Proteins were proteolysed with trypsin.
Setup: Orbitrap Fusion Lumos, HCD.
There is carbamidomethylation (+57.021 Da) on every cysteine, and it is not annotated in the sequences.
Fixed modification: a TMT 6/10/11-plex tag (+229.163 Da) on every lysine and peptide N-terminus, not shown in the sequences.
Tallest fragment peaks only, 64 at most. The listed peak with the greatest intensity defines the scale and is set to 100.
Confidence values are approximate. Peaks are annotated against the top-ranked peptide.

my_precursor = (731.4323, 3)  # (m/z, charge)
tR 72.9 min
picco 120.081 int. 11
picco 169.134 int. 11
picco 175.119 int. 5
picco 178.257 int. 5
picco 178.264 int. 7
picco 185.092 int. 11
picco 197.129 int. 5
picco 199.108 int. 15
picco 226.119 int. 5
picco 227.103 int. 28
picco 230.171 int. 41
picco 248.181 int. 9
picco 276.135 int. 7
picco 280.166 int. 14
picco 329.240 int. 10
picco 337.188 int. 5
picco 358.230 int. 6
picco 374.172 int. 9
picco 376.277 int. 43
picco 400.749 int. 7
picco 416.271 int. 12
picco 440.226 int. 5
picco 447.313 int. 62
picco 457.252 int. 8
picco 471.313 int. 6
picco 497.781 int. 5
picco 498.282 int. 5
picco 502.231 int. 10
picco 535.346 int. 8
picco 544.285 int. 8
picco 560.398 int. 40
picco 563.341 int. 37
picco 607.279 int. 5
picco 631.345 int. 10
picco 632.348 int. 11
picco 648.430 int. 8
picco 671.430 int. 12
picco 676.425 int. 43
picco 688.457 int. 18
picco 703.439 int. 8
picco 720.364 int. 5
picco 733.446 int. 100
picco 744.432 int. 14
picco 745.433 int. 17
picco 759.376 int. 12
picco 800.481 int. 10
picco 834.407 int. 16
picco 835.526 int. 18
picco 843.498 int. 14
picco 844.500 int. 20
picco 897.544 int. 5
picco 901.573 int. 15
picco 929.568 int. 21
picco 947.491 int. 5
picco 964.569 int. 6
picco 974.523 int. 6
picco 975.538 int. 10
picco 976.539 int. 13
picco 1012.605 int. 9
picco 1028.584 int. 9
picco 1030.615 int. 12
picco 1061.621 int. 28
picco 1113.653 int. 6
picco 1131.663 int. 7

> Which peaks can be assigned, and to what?
120.081 = imm F | 169.134 = PV-CO internal | 197.129 = PV internal | 199.108 = TP internal | 227.103 = PE internal | 230.171 = intact tag | 276.135 = FQ internal | 329.240 = b(1) | 374.172 = PEF internal | 376.277 = y(1) | 416.271 = b(2) | 447.313 = y(2) | 502.231 = PEFQ internal | 535.346 = a(3) | 560.398 = y(3) | 563.341 = b(3) | 648.430 = a(4) | 671.430 = y(4)-NH3 | 676.425 = b(4) | 688.457 = y(4) | 733.446 = b(5) | 835.526 = y(5) | 901.573 = a(7) | 929.568 = b(7) | 964.569 = y(6) | 1012.605 = b(8)-H2O | 1030.615 = b(8) | 1061.621 = y(7) | 1113.653 = b(9)-H2O | 1131.663 = b(9)

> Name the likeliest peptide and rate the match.
  VSFLGPVTTPEFQLAK [very high]

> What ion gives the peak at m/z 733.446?
You are looking at b(5) at m/z 733.446, which corresponds to the first 5 residues (VSFLG), charge 1+.

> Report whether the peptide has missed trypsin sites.
It has none.

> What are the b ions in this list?
b1, b2, b3, b4, b5, b7, b8 and b9.